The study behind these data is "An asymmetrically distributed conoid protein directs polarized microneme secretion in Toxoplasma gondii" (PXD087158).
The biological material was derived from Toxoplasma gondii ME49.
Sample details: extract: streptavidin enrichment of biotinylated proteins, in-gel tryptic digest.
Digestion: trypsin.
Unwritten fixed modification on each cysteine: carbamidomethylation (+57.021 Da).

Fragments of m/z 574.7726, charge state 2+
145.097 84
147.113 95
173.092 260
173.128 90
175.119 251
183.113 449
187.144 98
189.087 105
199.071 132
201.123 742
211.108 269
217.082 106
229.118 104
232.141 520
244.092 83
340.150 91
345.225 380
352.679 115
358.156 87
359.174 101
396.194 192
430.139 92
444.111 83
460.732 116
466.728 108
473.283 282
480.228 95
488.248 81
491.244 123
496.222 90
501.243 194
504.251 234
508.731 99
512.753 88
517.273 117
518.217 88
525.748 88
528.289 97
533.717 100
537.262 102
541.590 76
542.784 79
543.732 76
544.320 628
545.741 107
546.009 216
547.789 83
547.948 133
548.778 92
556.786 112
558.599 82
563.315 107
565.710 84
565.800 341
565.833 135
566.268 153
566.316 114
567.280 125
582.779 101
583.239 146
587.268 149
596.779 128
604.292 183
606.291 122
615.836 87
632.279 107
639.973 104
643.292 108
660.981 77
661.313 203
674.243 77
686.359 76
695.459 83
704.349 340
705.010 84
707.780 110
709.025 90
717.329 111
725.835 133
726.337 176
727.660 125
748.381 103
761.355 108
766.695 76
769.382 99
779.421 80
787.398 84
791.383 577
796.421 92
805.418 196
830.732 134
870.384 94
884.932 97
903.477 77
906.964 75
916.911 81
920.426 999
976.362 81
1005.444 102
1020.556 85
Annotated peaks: 175.119 (y1 +R), 232.141 (y2 +G), 345.225 (y3 +L), 473.283 (y4 +Q), 544.320 (y5 +A), 704.349 (y6 +C), 352.679 (y6 2+), 791.383 (y7 +S), 396.194 (y7 2+), 920.426 (y8 +E), 229.118 (b2 +EV), 501.243 (y9-H2O 2+), 211.108 (b2-H2O), 340.150 (b3-H2O), 201.123 (a2)
First choice: EVESCAQLGR (prob. 99%)
Molecular formula: C45H77N15O18S | Error: +1.3 ppm | Cleavages seen: 8 of 9 | Organism: Toxoplasma gondii | Observed mass: 1147.531 Da | Order taken from the database: E1-V2